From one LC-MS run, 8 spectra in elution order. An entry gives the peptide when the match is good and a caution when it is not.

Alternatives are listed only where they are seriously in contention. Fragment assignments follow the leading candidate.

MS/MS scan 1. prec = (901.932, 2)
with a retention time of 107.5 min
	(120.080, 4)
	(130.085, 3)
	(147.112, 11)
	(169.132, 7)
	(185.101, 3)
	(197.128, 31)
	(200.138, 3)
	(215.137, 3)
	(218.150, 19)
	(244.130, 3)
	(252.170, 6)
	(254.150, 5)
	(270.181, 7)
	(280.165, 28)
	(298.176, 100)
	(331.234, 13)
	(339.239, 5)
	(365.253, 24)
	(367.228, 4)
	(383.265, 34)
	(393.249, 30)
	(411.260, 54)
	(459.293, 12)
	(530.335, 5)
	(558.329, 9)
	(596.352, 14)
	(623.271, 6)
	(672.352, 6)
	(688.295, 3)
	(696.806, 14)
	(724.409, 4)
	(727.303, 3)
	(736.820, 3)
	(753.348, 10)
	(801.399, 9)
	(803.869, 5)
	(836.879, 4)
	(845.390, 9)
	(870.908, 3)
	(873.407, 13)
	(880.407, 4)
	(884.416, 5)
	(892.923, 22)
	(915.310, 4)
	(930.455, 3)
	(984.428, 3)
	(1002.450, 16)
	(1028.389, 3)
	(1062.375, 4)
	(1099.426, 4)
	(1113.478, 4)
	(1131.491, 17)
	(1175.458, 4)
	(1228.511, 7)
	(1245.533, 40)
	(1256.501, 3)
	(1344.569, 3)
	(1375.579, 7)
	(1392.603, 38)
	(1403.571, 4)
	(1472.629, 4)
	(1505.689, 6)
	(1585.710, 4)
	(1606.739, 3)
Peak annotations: 298.176 = b3 | 411.260 = b4 | 1245.533 = y10 | 1392.603 = y11 | 383.265 = a4 | 197.128 = b2 | 393.249 = b4-H2O | 280.165 = b3-H2O | 892.923 = precursor-H2O++ | 218.150 = y2 | 1131.491 = y9 | 1002.450 = y8 | 696.806 = y11++ | 596.352 = y5 | 873.407 = y7 | 331.234 = y3 | 459.293 = y4 | 147.112 = y1 | 753.348 = y12++ | 558.329 = b5 | 1228.511 = y10-NH3 | 1375.579 = y11-NH3 | 169.132 = a2 | 270.181 = a3 | 623.271 = y10++ | 1505.689 = y12 | 530.335 = a5 | 803.869 = y13++ | 724.409 = y6 | 1113.478 = y9-H2O | 1472.629 = b12 | 120.080 = imm F | 1585.710 = b13 | 130.085 = y1-NH3 | 688.295 = y11-NH3++ | 736.820 = b12++ | 1606.739 = y13 | 930.455 = b8 | 1344.569 = b11 | 200.138 = y2-H2O
Match: (+26.02)-LGTLFNEEC(+45.99)QHQLAK - 0.60
Precursor neutral mass: 1801.849 Da

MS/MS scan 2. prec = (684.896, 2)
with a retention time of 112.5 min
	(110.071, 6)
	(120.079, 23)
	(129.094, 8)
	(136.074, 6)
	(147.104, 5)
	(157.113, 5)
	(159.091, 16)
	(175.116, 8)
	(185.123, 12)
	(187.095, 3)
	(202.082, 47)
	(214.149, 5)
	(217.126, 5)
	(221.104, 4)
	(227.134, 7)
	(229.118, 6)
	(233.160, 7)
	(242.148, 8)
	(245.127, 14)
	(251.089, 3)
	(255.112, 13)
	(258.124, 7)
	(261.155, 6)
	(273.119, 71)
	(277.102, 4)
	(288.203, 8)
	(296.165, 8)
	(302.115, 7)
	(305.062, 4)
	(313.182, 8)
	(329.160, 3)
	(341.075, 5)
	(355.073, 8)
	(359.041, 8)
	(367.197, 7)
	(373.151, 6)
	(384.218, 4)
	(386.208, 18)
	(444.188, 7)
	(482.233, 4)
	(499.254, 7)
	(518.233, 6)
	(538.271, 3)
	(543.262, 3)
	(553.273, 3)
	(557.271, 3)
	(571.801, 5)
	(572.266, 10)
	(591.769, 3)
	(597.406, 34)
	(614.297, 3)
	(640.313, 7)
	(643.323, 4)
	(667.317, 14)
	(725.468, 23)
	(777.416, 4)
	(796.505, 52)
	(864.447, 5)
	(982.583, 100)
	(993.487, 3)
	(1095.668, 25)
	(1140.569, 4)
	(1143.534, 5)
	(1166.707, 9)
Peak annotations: 982.583 = y8 | 273.119 = b3 | 796.505 = y7 | 202.082 = b2 | 597.406 = y5 | 1095.668 = y9 | 725.468 = y6 | 386.208 = b4 | 159.091 = imm W | 245.127 = a3 | 255.112 = b3-H2O | 1166.707 = y10 | 288.203 = y2 | 258.124 = internal WA | 643.323 = b6
Match: NSAIWAQPLVLR isolated at M+1 - 0.99
Cleavages seen: 7 of 11
From protein: PID domain-containing protein (HPBE_LOCUS533, A0A183F2Z3)
Precursor neutral mass: 1367.777 Da (M+1 peak)

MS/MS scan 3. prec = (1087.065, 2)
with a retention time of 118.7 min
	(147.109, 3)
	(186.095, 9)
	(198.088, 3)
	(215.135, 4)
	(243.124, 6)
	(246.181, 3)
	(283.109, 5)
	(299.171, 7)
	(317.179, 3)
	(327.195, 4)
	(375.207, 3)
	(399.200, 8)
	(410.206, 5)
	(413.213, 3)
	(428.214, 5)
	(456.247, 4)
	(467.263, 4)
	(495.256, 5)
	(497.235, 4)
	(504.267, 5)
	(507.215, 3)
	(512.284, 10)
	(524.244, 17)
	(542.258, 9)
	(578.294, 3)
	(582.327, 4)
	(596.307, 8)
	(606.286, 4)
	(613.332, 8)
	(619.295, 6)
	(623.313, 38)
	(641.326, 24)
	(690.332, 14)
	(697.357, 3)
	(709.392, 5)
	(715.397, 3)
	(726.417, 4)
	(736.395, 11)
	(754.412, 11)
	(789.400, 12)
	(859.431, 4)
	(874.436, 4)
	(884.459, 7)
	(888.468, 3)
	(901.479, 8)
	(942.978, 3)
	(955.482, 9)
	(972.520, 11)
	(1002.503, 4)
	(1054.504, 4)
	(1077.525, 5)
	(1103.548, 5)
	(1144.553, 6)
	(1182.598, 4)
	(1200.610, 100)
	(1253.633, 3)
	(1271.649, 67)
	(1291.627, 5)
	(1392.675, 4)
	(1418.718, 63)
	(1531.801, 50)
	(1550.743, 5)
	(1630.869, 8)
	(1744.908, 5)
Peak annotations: 1200.610 = y11 | 1271.649 = y12 | 1418.718 = y13 | 1531.801 = y14 | 623.313 = b6-H2O | 641.326 = b6 | 524.244 = b5-H2O | 690.332 = y6 | 789.400 = y7 | 754.412 = b7 | 972.520 = b9 | 736.395 = b7-H2O | 542.258 = b5 | 955.482 = b9-NH3 | 399.200 = internal GQNV | 901.479 = b8 | 1630.869 = y15 | 613.332 = a6 | 884.459 = b8-NH3 | 299.171 = internal LGQ | 619.295 = y5 | 428.214 = b4 | 410.206 = b4-H2O | 504.267 = y4 | 1744.908 = y16 | 726.417 = a7 | 1182.598 = y11-H2O | 1002.503 = y9 | 582.327 = internal PTNVVA | 888.468 = y8 | 413.213 = internal LGQN | 246.181 = y2 | 1253.633 = y12-H2O
Match: ELGQNVLFAPTNVVADEEVK isolated at M+1 - 0.99
Cleavages seen: 13 of 19
From protein: 3-hydroxyacyl-CoA dehydrogenase type-2 (HPBE_LOCUS8143, A0A183FLJ7)
Precursor neutral mass: 2172.115 Da (M+1 peak)

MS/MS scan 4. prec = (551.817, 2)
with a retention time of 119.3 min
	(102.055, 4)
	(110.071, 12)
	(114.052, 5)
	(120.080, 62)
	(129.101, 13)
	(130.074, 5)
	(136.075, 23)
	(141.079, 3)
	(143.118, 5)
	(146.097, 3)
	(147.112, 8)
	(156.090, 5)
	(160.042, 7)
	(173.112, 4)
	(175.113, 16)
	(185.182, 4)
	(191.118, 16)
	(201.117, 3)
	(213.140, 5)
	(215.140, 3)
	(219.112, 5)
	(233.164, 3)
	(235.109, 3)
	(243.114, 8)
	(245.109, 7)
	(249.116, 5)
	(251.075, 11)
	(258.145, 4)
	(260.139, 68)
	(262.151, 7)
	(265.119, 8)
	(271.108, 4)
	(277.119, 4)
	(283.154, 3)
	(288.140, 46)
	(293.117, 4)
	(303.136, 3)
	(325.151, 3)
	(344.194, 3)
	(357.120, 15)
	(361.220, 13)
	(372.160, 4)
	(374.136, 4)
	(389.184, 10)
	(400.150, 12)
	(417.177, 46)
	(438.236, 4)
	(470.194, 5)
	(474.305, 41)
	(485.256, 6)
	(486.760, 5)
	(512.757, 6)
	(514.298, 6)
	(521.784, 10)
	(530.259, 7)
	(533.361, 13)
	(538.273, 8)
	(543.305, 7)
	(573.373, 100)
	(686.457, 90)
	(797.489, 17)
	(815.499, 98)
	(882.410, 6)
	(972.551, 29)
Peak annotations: 573.373 = y5 | 815.499 = y7 | 686.457 = y6 | 260.139 = a2 | 120.080 = imm F | 417.177 = b3 | 474.305 = y4 | 797.489 = y7-H2O | 361.220 = y3 | 400.150 = b3-NH3 | 389.184 = a3 | 262.151 = y2 | 543.305 = precursor-NH3++ | 530.259 = b4 | 271.108 = b2-NH3 | 277.119 = internal FE | 102.055 = imm E | 344.194 = y3-NH3
Match: (+26.02)-NFEIVLVSR - 0.75
Precursor neutral mass: 1101.619 Da

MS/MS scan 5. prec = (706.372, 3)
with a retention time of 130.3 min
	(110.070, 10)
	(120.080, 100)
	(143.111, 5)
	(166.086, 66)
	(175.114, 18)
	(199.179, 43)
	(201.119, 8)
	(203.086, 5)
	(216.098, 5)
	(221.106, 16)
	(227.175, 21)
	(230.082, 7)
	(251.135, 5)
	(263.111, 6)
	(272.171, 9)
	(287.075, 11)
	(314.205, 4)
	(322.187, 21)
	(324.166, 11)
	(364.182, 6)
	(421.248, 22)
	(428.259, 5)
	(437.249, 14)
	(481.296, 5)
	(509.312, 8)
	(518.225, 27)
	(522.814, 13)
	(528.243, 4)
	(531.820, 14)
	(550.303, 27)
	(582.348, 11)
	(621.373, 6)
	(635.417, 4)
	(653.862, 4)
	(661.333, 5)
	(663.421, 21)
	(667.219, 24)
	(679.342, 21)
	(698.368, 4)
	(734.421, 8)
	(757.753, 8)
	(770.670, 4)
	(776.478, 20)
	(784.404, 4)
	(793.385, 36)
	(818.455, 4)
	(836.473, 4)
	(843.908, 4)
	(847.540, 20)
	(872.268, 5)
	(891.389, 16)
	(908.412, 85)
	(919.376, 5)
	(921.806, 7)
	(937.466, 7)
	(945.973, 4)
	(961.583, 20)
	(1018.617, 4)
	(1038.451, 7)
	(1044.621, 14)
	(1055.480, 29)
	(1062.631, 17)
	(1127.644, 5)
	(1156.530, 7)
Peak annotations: 120.080 = imm F | 908.412 = y7 | 199.179 = a2 | 793.385 = y6 | 1055.480 = y8 | 550.303 = y4 | 322.187 = y2 | 227.175 = b2 | 679.342 = y5 | 663.421 = b6 | 847.540 = b8 | 961.583 = b9 | 1062.631 = b10 | 891.389 = y7-NH3 | 437.249 = internal LSVH | 531.820 = b10++ | 1044.621 = b10-H2O | 522.814 = b10-H2O++ | 324.166 = internal SVH | 110.070 = imm H | 937.466 = y16-NH3++ | 1156.530 = y9 | 1038.451 = y8-NH3 | 481.296 = b9++ | 661.333 = y5-H2O | 216.098 = internal NT | 945.973 = y16++ | 528.243 = y8++ | 314.205 = b3 | 784.404 = b14++ | 653.862 = b12-H2O++
Match: LLSVHILANTFDNEEVFR - 0.99
Cleavages seen: 11 of 17
From protein: GLOBIN domain-containing protein (HPBE_LOCUS208, A0A183F277)
Precursor neutral mass: 2116.094 Da

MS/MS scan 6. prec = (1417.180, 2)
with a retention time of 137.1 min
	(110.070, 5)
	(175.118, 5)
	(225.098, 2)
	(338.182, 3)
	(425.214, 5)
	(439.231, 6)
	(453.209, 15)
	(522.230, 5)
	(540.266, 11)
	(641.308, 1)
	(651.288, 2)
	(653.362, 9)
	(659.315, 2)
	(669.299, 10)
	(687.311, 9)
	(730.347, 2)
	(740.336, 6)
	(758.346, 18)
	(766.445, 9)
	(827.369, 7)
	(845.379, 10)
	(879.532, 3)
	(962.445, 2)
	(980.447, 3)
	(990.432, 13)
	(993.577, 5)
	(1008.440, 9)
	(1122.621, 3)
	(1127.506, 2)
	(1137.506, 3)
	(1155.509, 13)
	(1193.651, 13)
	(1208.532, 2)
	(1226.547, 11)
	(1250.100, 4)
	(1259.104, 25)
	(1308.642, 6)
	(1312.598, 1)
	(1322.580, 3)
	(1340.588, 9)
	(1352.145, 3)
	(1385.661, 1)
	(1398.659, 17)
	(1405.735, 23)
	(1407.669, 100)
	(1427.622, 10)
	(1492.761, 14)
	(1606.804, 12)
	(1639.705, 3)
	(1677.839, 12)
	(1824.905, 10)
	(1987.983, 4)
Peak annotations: 1407.669 = precursor-H2O++ | 1259.104 = y22++ | 1405.735 = y12 | 758.346 = b7 | 453.209 = b4 | 1492.761 = y13 | 1155.509 = b10 | 1193.651 = y10 | 990.432 = b9-H2O | 1606.804 = y14 | 1677.839 = y15 | 1226.547 = b11 | 1824.905 = y16 | 669.299 = b6-H2O | 845.379 = b8 | 1427.622 = b13 | 653.362 = y5 | 1340.588 = b12 | 766.445 = y6 | 687.311 = b6 | 1008.440 = b9 | 827.369 = b8-H2O | 439.231 = y3 | 740.336 = b7-H2O | 1308.642 = y23++ | 425.214 = a4 | 522.230 = b5-H2O | 110.070 = imm H | 993.577 = y8 | 175.118 = y1 | 1250.100 = y22-H2O++ | 1987.983 = y17 | 1639.705 = b15 | 1137.506 = b10-H2O | 338.182 = y2 | 1122.621 = y9 | 980.447 = a9 | 1352.145 = y24++ | 1322.580 = b12-H2O | 879.532 = y7 | 659.315 = a6 | 1208.532 = b11-H2O | 730.347 = a7 | 225.098 = internal HS | 1312.598 = a12
Match: ESVHSFASYFANSPDAENILLTTYR isolated at M+1 - 0.99
Cleavages seen: 21 of 24
From protein: Carboxylic ester hydrolase (ACE-1, F6LW93)
Precursor neutral mass: 2832.345 Da (M+1 peak)

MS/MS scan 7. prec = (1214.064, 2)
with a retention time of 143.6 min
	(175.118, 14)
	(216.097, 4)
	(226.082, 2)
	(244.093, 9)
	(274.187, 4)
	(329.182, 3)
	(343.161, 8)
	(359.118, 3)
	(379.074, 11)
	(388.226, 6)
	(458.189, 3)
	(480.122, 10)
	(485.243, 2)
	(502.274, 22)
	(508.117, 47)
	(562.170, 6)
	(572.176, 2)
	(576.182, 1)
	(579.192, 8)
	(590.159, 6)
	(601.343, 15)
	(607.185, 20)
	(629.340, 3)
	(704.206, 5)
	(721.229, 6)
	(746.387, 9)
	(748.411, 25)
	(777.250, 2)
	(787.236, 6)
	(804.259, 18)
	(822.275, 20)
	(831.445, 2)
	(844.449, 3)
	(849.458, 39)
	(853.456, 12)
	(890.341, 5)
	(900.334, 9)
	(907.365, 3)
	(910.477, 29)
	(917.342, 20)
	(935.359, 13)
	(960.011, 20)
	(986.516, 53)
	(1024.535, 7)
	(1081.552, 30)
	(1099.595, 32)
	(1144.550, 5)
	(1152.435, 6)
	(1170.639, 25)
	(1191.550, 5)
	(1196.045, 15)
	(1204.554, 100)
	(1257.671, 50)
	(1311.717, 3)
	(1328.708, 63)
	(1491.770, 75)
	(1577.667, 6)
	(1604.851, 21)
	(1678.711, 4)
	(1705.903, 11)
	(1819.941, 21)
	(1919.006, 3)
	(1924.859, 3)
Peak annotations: 1204.554 = precursor-H2O++ | 1491.770 = y13 | 1328.708 = y12 | 986.516 = y8 | 1257.671 = y11 | 508.117 = b4 | 849.458 = y7 | 1099.595 = y9 | 1081.552 = y19++ | 910.477 = y16++ | 1170.639 = y10 | 748.411 = y6 | 502.274 = y4 | 1604.851 = y14 | 1819.941 = y16 | 607.185 = b5 | 917.342 = b8-H2O | 960.011 = y17++ | 822.275 = b7 | 804.259 = b7-H2O | 601.343 = y5 | 175.118 = y1 | 935.359 = b8 | 853.456 = y15++ | 379.074 = b3 | 1705.903 = y15 | 480.122 = a4 | 746.387 = y13++ | 244.093 = internal NE | 579.192 = a5 | 343.161 = internal NEV | 1024.535 = y18++ | 721.229 = b6 | 388.226 = y3 | 590.159 = b5-NH3 | 1577.667 = b14 | 1152.435 = b10-NH3 | 704.206 = b6-NH3 | 216.097 = internal NT | 1678.711 = b15 | 274.187 = y2 | 359.118 = internal DNE | 844.449 = y15-H2O++ | 458.189 = internal DNEV | 1919.006 = y17 | 329.182 = internal NTL | 629.340 = y11++ | 907.365 = a8 | 1924.859 = b17 | 831.445 = y7-H2O | 485.243 = y4-NH3 | 226.082 = internal NE-H2O
Match: C(+45.99)DNEVNTLYASALHTFVNNVR isolated at M+1 - 0.99
Cleavages seen: 19 of 20
From protein: FAD_binding_3 domain-containing protein (HPBE_LOCUS4732, A0A183FED7)
Precursor neutral mass: 2426.113 Da (M+1 peak)

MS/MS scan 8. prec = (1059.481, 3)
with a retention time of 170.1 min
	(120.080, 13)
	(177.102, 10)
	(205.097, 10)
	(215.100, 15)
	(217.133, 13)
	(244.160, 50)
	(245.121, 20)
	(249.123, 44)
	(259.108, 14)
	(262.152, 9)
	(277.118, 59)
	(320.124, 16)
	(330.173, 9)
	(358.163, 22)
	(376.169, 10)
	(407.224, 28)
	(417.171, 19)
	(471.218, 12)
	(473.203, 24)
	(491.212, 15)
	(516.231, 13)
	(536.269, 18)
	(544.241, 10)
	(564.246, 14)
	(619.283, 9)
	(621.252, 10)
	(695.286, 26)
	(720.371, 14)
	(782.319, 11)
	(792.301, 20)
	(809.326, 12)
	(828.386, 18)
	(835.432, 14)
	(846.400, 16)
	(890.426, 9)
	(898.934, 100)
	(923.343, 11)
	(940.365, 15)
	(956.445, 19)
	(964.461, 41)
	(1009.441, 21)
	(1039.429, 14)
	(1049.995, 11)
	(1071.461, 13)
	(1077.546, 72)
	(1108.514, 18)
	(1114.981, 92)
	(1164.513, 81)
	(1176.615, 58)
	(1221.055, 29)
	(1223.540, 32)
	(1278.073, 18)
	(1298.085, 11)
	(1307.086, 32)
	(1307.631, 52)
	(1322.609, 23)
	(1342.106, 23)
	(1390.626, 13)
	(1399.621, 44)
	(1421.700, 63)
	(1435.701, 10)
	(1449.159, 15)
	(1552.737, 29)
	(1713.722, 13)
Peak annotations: 1114.981 = y19++ | 1164.513 = y20++ | 277.118 = b2 | 1399.621 = y25++ | 249.123 = a2 | 1223.540 = y10 | 1221.055 = y21++ | 473.203 = b4-H2O | 1342.106 = y24++ | 1322.609 = y11 | 1009.441 = y8 | 956.445 = y16++ | 1108.514 = y9 | 1278.073 = y22++ | 828.386 = b8-H2O | 846.400 = b8 | 1449.159 = y26++ | 491.212 = b4 | 259.108 = b2-H2O | 1390.626 = y25-H2O++ | 120.080 = imm F | 1071.461 = y18++ | 1713.722 = y14 | 1298.085 = y23-NH3++ | 782.319 = y6 | 1435.701 = y12 | 544.241 = b5-H2O
Match: EFVDAGNLVSDDVVC(+45.99)ELVDVNLNKDEC(+45.99)K isolated at M+3 - 0.99
Cleavages seen: 16 of 27
From protein: Lethal protein 754 (HPBE_LOCUS22662, A0A3P8GT30)
Precursor neutral mass: 3175.421 Da (M+3 peak)

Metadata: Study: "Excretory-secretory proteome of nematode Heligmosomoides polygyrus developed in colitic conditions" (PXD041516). The sample material stems from Heligmosomoides polygyrus bakeri. The protease here was trypsin. The peptides were measured on LTQ Orbitrap Elite.